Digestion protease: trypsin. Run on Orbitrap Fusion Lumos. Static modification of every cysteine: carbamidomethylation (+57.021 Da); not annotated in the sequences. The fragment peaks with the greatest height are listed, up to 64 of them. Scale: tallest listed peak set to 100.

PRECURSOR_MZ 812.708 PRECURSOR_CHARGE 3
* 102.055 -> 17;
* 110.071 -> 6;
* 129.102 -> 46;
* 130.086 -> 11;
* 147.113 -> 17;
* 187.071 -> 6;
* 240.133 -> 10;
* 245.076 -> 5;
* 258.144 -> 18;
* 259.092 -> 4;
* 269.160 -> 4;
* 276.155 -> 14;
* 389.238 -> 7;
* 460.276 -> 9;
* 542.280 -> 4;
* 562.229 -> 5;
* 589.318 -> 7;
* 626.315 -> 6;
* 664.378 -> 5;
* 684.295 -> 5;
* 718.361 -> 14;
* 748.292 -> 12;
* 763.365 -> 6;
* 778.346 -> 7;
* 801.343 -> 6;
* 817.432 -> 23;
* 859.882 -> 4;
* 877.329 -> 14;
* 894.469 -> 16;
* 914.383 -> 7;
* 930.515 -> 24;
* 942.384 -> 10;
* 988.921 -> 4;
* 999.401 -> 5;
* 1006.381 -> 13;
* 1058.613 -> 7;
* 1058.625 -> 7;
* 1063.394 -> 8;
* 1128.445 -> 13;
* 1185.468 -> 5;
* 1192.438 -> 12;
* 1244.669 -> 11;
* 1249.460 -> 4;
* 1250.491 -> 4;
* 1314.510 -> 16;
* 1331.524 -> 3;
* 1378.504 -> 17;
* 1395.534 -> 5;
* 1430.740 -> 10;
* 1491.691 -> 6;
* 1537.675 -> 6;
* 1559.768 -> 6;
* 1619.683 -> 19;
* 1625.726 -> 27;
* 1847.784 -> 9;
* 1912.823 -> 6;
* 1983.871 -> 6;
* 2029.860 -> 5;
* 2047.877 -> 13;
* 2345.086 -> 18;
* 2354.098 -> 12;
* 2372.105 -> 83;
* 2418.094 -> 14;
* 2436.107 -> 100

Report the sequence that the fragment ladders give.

Precursor: m/z 812.708; charge: 3+; neutral mass: 2435.102 Da.

The y series is read from the C-terminus and starts from water plus a proton (19.018):
y1 147.113: +128.095 = K
y2 276.155: +129.042 = E
y3 389.238: +113.083 = L/I
y4 460.276: +71.038 = A
y5 589.318: +129.042 = E
y6 718.361: +129.043 = E
y7 817.432: +99.071 = V
y8 930.515: +113.083 = L/I
y9 1058.613: +128.098 = K
y11 1244.669: +186.056 = a gap that could be A + D, or E + G
y 1430.740: +186.071 = a gap that could be W, or A + D, or E + G
y 1559.768: +129.028 = E
Gap between the last y ion and the whole peptide (MH+): 876.34 = an unresolved gap

The b ions, taken from the N-terminus, build up from a proton (1.007):
b 562.229: +561.222 = an unresolved gap
b 748.292: +186.063 = a gap that could be W, or A + D, or E + G
b 877.329: +129.037 = E
b 1006.381: +129.052 = E
b 1063.394: +57.013 = G
b 1192.438: +129.044 = E
b 1249.460: +57.022 = G
b 1378.504: +129.044 = E
b 1619.683: +241.179 = a gap that could be K + L/I
b 1847.784: +228.101 = a gap that could be D + L/I, or E + V, or M + P, or N + N
b 2047.877: +200.093 = a gap that could be A + E
Going from the last b ion to the whole peptide (MH+ minus water): 370.22 = an unresolved gap

Putting the steps together: (561.222 Da)(186.063 Da)EEGEGEKLVEEALEK. This is not a full sequence. Leu and Ile weigh the same, so both are written L.

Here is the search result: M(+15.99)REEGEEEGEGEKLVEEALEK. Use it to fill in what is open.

The gap of 561.222 is M(+15.99)REE, calculated 561.222.
The gap of 186.063 is GE, calculated 186.064.
Peptide mass: 2435.101 Da (calculated).

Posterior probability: 99%
Peak labels:
y1: 147.11
y2: 276.16
y3: 389.24
y4: 460.28
y5: 589.32
y6: 718.36
y7: 817.43
y8: 930.52
y9: 1058.61
y11: 1244.67
y13: 1430.74
y14: 1559.77
b4: 562.23
b6: 748.29
b7: 877.33
b8: 1006.38
b9: 1063.39
b10: 1192.44
b11: 1249.46
b12: 1378.50
b14: 1619.68
b15²⁺: 859.88
b16: 1847.78
b17²⁺: 988.92
b18: 2047.88
y1-H2O: 129.10
y1-NH3: 130.09
y2-H2O: 258.14
b6-CH4SO: 684.30
b8-CH4SO: 942.38
b9-CH4SO: 999.40
b10-CH4SO: 1128.45
b11-CH4SO: 1185.47
b12-CH4SO: 1314.51
b14-H2O²⁺: 801.34
b18-CH4SO: 1983.87
b18-H2O: 2029.86
precursor: 2436.11
imm. E: 102.06